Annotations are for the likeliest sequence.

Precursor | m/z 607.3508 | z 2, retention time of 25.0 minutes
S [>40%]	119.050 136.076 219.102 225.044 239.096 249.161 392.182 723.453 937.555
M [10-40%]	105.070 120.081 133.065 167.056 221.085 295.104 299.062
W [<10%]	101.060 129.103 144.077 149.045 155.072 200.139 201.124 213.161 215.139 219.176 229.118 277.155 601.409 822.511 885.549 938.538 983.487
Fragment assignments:
  723.45 y6
  822.51 y7
  937.56 y8
  277.16 b2
  392.18 b3
  249.16 a2
  136.08 imm(Y)
Best match: YIDVPILQPR
Match confidence: fairly confident
Also possible: none close
PTMs: none | Molecular formula: C57H92N14O15 | Calculated monoisotopic mass: 1212.6867 Da | Mass error: +0.3 ppm | Intensity explained: 32% | Cleavages seen: 3 of 9 | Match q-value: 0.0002 | From protein: PhIL1 interacting protein PIP3 (PF3D7_1430800, Q8ILF6) | Location: 118-127 | Measured neutral mass: 1212.687 Da

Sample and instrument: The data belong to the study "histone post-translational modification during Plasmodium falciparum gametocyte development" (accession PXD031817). Sample source (organism): Plasmodium falciparum 3D7. The study characterizes histone post-translational modifications in Plasmodium falciparum gametocytes across development. Histones were extracted from early (day 4, stage II), middle (day 8, stage III-IV) and late (day 12, stage V) gametocytes and analysed by mass spectrometry. Saponin-released gametocytes lysed in Triton buffer; histones acid-extracted (0.25 M HCl), TCA-precipitated, separated by SDS-PAGE, three gel slices digested with trypsin, chymotrypsin or elastase; NanoAcquity nanoLC coupled to Q Exactive Plus Orbitrap MS/MS. Conditions of this sample: strain: 3D7; material: gametocytes; extract: acid-extracted histones, in-gel digest. Protein digestion was performed with trypsin. Instrument used: Q Exactive Plus.